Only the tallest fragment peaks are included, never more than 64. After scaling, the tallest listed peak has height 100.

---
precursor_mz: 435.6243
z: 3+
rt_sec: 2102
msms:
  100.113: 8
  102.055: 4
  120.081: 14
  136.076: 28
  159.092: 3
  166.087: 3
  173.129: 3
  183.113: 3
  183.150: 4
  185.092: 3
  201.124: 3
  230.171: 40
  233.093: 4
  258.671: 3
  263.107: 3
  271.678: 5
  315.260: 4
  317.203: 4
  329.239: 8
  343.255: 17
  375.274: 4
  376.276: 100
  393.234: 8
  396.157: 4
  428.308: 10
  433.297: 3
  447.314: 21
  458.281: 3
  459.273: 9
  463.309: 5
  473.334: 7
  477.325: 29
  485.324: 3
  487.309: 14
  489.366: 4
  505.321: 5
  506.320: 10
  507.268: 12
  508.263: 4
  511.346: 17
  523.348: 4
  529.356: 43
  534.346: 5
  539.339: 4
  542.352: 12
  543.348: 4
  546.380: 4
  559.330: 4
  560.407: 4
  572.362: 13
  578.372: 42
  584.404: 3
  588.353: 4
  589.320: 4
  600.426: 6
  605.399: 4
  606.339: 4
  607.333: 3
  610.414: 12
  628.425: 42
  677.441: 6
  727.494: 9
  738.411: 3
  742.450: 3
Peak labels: 376.276 y1 | 477.325 y2 | 578.372 y3 | 677.441 y4 | 329.239 b1 | 428.308 b2 | 529.356 b3 | 628.425 b4 | 727.494 b5 | 511.346 b3-18 | 610.414 b4-18 | 600.426 a4 | 173.129 internal VT-28 | 183.113 internal VT-18 | 201.124 internal VT | 230.171 tag ion
Top candidate: (tmt)-VVTVVTTK(tmt) (prob. 99%)
Precursor error: +2.3 ppm
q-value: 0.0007
Species: Rattus norvegicus
Precursor neutral mass: 1303.851 Da
Stretches of unproven order: none

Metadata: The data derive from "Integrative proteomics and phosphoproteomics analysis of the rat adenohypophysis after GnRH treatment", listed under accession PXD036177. Taxon: Rattus norvegicus. Sample conditions: material: adenohypophysis; multiplexed conditions: negative control and GnRH (gonadorelin) treated. The peptides come from proteins digested with trypsin. MS2 spectra: HCD, acquired on Q Exactive HF.